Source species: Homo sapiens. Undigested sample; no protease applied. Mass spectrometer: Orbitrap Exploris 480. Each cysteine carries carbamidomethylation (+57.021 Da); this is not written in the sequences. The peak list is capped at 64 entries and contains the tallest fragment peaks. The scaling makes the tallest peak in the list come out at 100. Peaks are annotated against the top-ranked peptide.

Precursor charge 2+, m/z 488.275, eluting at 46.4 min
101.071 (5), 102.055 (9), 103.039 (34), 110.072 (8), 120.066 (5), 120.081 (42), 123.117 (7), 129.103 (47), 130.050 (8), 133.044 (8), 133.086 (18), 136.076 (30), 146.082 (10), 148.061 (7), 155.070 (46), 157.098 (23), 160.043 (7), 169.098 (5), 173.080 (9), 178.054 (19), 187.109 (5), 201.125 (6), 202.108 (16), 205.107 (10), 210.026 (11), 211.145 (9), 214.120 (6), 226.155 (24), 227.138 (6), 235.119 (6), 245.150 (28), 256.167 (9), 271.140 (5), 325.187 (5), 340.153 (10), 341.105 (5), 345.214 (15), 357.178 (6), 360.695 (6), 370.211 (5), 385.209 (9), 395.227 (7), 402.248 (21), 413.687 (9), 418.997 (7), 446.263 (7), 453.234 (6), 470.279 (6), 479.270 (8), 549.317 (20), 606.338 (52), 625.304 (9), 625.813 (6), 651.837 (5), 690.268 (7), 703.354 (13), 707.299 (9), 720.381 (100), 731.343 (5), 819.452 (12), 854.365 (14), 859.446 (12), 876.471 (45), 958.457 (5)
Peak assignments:
402.248 → y4+
549.317 → y5+
606.338 → y6+
720.381 → y7+
360.695 → y7++
819.452 → y8+
876.471 → y9+
157.098 → b2+
256.167 → b3+
370.211 → b4+
703.354 → y7-NH3+
859.446 → y9-NH3+
385.209 → b8-H2O++
129.103 → a2+
479.270 → p-H2O++
214.120 → internal VN
271.140 → internal GVN
120.081 → imm. F
Peptide candidates: {"VGVNGFGRIG": "high, 99%"}
PTMs: none | Calculated monoisotopic mass: 974.5298 Da | Explained intensity: 47% | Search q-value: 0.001 | From protein: Glyceraldehyde-3-phosphate dehydrogenase (GAPDH, P04406) | Protein positions: 6-15 | Species: Homo sapiens | Observed mass: 974.535 Da | Order not fixed by the main ion series: G7-G10